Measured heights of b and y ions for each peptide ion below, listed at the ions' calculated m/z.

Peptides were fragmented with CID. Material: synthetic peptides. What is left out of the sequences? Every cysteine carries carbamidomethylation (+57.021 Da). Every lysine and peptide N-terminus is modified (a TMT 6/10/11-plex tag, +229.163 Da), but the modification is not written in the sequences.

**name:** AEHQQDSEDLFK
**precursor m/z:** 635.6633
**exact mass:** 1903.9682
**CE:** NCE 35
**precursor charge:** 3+
523.3442 = 1000 = y2
691.8229 = 950 = b10²⁺
376.2757 = 480 = y1
567.3088 = 440 = b3
751.4551 = 440 = y4
469.7301 = 430 = b6²⁺
577.7674 = 240 = b8²⁺
765.3571 = 240 = b11²⁺
695.3674 = 230 = b4
348.1873 = 220 = b4²⁺
412.2166 = 220 = b5²⁺
513.2461 = 160 = b7²⁺
967.5298 = 150 = y6
430.2499 = 140 = b2
880.4977 = 110 = y5
1082.5568 = 90 = y7
669.8406 = 50 = y9²⁺
823.4260 = 50 = b5
284.1581 = 30 = b3²⁺
938.4529 = 30 = b6
301.2073 = 20 = b1
605.8113 = 20 = y8²⁺
738.3701 = 20 = y10²⁺
1210.6154 = 20 = y8
636.4282 = 10 = y3

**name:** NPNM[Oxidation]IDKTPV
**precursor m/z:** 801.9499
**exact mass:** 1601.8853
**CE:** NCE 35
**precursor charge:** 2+
694.8840 = 1000 = b8²⁺
673.4446 = 917 = y4
930.4553 = 500 = b6
344.2131 = 333 = b1
1259.6866 = 250 = y9
644.3602 = 167 = b7²⁺
630.3470 = 83 = y9²⁺

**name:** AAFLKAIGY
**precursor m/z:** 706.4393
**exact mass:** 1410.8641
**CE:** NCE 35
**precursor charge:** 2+
587.3916 = 1000 = b7²⁺
530.8496 = 780 = b6²⁺
615.9023 = 440 = b8²⁺
495.3311 = 340 = b5²⁺
1111.6713 = 100 = y8
519.3129 = 90 = b3
780.4817 = 90 = y5
1040.6342 = 90 = y7
372.2444 = 80 = b2
893.5658 = 80 = y6
301.2073 = 70 = b1
632.3969 = 70 = b4
520.8207 = 20 = y7²⁺
989.6548 = 20 = b5
1060.6919 = 10 = b6

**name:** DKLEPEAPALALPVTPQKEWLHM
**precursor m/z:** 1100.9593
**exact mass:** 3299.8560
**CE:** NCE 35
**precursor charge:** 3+
797.9343 = 1000 = y11²⁺
1594.8613 = 500 = y11
761.9477 = 430 = b10²⁺
854.4763 = 410 = y12²⁺
705.4056 = 290 = b9²⁺
621.3607 = 140 = b7²⁺
1297.6925 = 140 = y8
1707.9453 = 140 = y12
944.5817 = 120 = b4
1507.8804 = 120 = b21²⁺
1241.7142 = 90 = b7
1707.0093 = 90 = b12
952.0688 = 80 = b14²⁺
1072.5811 = 80 = y6
699.8737 = 70 = y9²⁺
1051.1191 = 70 = b16²⁺
586.2806 = 60 = y4
649.3499 = 60 = y8²⁺
669.8871 = 60 = b8²⁺
1593.9252 = 60 = b11
1170.6770 = 50 = b6
1358.2986 = 50 = b19²⁺
1398.7401 = 50 = y9
1002.5927 = 40 = b15²⁺
1409.8041 = 40 = b9
345.1971 = 30 = b1
472.7945 = 30 = b4²⁺
982.0555 = 30 = y15²⁺
1179.1481 = 30 = y19²⁺
1497.8086 = 30 = y10
1522.8881 = 30 = b10
702.4550 = 20 = b2
749.4079 = 20 = y10²⁺
1030.5819 = 20 = y16²⁺
1041.6345 = 20 = b5
1576.4098 = 20 = b22²⁺
1778.9824 = 20 = y13
815.5391 = 10 = b3
889.9949 = 10 = y13²⁺
1451.3383 = 10 = b20²⁺
1478.8403 = 10 = y22²⁺